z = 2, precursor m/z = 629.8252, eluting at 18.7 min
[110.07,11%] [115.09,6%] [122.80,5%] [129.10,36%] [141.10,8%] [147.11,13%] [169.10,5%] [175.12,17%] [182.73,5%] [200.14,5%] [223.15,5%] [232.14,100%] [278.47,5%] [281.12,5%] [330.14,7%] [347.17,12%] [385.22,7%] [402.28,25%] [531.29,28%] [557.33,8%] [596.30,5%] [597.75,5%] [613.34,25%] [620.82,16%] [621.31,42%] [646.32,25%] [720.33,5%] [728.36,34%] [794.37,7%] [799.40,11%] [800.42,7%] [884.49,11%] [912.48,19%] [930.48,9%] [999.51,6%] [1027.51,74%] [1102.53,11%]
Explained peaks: 175.12 is y1; 232.14 is y2; 330.14 is y3-NH3; 347.17 is y3; 385.22 is b3; 531.29 is y5; 596.30 is b5-NH3; 613.34 is b5; 620.82 is prec-H2O++; 621.31 is prec-NH3++; 646.32 is y6; 728.36 is b6; 799.40 is b7; 884.49 is a8; 912.48 is b8; 999.51 is a9; 1027.51 is b9; 1102.53 is y10
Matches:
#1 RVEIDDALN[+0.9840]GR (confidence 0.99)
Modified residues: deamidation on N9
Molecular formula: C51H87N17O20
Precursor error: +3.6 ppm
Matched intensity: 72%
Backbone bonds with an ion: 8 of 10

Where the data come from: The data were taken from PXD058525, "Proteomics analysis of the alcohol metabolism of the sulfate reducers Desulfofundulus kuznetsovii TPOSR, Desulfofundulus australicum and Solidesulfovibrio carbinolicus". Experimental condition: material: cells; genotype: wild type; treatment: electron donor: methanol; dose: 20 mM; medium: sulfate basal medium with cobalt and vitamin B12; time: mid-exponential phase. Digestion was done with trypsin. MS/MS on Orbitrap Exploris 480, fragmentation by HCD.